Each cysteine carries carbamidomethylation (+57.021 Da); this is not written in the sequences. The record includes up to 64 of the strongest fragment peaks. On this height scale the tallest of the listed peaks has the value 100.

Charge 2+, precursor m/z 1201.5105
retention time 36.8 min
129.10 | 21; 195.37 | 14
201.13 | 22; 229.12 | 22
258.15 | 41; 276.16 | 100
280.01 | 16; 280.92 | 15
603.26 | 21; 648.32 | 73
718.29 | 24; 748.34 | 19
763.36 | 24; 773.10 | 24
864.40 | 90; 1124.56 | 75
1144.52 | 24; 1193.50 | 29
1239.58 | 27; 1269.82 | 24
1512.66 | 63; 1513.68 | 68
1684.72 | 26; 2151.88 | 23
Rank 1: DLGSTEDGDGTDDFLTDKEDEK (confidence 90%)
Modified residues: none | Chemical formula: C97H148N24O47 | Precursor mass error: +5.7 ppm | Share of listed intensity explained: 81% | Cleavages seen: 10 of 21 | Protein match: Surfeit locus protein 2 (SURF2, Q15527) | Location: 180-201 | Species: Homo sapiens
Fragment ions:
129.10 | 21 = y1-H2O; 195.37 | 14 = none
201.13 | 22 = a2; 229.12 | 22 = b2
258.15 | 41 = a3; 276.16 | 100 = y2
280.01 | 16 = none; 280.92 | 15 = none
603.26 | 21 = b6; 648.32 | 73 = y5
718.29 | 24 = b7; 748.34 | 19 = y13-NH3^2
763.36 | 24 = y6; 773.10 | 24 = none
864.40 | 90 = y7; 1124.56 | 75 = y9
1144.52 | 24 = none; 1193.50 | 29 = none
1239.58 | 27 = y10; 1269.82 | 24 = none
1512.66 | 63 = y13; 1513.68 | 68 = y13 iso1
1684.72 | 26 = y15; 2151.88 | 23 = none

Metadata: Taxonomy: Homo sapiens. The protease used was trypsin. Peptides were fragmented with HCD.